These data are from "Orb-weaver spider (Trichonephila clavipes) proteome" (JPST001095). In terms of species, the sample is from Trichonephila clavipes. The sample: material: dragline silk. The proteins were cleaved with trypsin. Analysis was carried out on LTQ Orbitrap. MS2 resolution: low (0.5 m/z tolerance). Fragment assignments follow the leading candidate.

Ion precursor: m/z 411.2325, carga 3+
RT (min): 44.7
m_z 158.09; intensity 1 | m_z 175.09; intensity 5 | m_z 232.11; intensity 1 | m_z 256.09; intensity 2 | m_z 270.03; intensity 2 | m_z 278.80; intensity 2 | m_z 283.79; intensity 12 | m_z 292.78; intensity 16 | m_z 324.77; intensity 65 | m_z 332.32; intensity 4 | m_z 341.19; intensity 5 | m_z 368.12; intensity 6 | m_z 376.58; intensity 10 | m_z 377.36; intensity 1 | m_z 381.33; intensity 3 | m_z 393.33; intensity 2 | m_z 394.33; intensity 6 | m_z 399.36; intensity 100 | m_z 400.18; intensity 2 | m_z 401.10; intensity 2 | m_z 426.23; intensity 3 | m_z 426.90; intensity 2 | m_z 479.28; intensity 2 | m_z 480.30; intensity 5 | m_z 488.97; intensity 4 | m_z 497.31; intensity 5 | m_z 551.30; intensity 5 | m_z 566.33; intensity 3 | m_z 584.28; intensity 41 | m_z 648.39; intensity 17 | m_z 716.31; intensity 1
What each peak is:
b2 256.09
b6-18^2+ 283.79
b6^2+ 292.78
y6^2+ 324.77
b7-18^2+ 332.32
b7^2+ 341.19
b8^2+ 376.58
y3 381.33
b9^2+ 426.23
y10^2+ 488.97
b5 497.31
y5 551.30
b6-18 566.33
b6 584.28
y6 648.39
Peptide call: VRPGSSPAVYAK [very high, 99%]
Calculated mass: 1230.6721 Da
Matched intensity: 58%
Bond coverage: 6 of 11
Protein match: Aciniform spidroin 1A variant 1 (AcSp1A1, A0A8X6WHC4)
Residues the ladder does not order: V1-R2, P3-S5, Y10-K12